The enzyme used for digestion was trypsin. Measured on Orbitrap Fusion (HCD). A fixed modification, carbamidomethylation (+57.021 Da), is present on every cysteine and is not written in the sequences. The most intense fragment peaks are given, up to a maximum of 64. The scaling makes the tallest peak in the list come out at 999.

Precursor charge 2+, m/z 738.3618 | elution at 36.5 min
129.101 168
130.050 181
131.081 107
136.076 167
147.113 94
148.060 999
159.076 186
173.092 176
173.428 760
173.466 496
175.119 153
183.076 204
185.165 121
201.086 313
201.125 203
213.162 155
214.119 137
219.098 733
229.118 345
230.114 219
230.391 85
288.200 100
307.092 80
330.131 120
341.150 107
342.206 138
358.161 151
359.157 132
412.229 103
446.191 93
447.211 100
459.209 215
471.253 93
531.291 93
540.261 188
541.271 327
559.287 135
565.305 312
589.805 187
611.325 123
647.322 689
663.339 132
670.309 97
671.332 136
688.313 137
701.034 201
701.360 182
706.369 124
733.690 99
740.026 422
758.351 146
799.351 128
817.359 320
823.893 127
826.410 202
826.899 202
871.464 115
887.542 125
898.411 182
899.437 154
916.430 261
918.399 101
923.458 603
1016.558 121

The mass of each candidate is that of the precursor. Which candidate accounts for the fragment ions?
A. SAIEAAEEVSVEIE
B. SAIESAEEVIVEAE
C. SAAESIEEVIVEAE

The answer is C.

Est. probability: 0.99
Labelled peaks: {"y1": 148.060, "y2": 219.098, "b6-18": 541.271, "b8": 817.359, "y2-18": 201.086, "b9": 916.430, "b3": 230.114, "internal ESIE": 459.209, "b2": 159.076, "b9-18": 898.411, "y1-18": 130.050, "y8-18": 899.437, "internal EEV": 358.161, "b7": 688.313, "b4": 359.157, "b8-18": 799.351, "y3-18": 330.131, "a2": 131.081, "b4-18": 341.150, "y4": 447.211, "b7-18": 670.309, "b5": 446.191}